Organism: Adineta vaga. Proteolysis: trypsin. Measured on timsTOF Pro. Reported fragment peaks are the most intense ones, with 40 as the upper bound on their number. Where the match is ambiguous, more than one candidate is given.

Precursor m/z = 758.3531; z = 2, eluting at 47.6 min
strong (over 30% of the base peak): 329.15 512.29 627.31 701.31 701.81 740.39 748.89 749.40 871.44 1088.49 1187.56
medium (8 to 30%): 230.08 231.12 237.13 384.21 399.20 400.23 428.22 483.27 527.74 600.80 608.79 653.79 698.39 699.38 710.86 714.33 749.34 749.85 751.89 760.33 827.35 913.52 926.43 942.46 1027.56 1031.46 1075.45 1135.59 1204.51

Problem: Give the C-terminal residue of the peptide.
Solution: Lysine, i.e. K.

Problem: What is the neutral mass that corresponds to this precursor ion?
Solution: Subtract 1.00728 from the m/z and multiply the result by 2: 1514.692 Da.

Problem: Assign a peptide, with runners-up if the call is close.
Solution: NDVVGC[Carbamidomethyl]MIDLHDK (confident, 99%)

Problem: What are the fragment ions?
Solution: 399.20: y3, 512.29: y4, 627.31: y5, 740.39: y6, 871.44: y7, 1031.46: y8, 1088.49: y9, 1187.56: y10, 230.08: b2, 329.15: b3, 428.22: b4, 749.34: precursor-H2O++, 749.85: precursor-NH3++

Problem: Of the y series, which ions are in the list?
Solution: y3, y4, y5, y6, y7, y8, y9 and y10.

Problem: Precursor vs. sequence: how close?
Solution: That is an error of +3.9 ppm, since the calculated m/z is 758.3502.

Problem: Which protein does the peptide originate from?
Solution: Ryanodine receptor (EDS130_LOCUS30046, A0A815CP32, Adineta ricciae), residues 1167 to 1179; the same sequence is also encoded elsewhere (other genes: 16).